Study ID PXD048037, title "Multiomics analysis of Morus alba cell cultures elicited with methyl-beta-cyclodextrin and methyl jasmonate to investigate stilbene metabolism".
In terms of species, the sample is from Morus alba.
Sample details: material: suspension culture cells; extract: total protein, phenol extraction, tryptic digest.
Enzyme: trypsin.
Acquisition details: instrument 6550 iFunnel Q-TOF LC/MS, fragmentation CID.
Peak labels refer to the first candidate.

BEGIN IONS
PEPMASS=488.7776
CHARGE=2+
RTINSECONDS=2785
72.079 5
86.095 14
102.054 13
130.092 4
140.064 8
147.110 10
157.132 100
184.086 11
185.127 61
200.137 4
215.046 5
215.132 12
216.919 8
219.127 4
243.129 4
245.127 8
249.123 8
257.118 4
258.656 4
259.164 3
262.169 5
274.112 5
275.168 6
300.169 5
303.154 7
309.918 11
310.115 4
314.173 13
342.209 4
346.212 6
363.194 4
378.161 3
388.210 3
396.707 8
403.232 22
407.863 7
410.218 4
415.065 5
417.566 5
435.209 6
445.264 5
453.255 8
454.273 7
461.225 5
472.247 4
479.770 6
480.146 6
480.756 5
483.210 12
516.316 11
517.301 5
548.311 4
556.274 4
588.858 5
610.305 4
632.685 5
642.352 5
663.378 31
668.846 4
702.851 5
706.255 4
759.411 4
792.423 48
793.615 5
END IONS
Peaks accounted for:
147.110  y_1
275.168  y_3
346.212  y_4
403.232  y_5
516.316  y_6
258.656  y_6 2+
663.378  y_7
792.423  y_8
453.255  y_9 2+
185.127  b_2
314.173  b_3
759.411  b_8
200.137  y_2-H2O
388.210  y_8-NH3 2+
157.132  a_2
479.770  precursor-H2O 2+
86.095  imm L/I
102.054  imm E
What it could be:
* ALEFIGAGAK, 0.50
* AIEFIGAGAK, 0.50
I/L variants: identical fragment masses.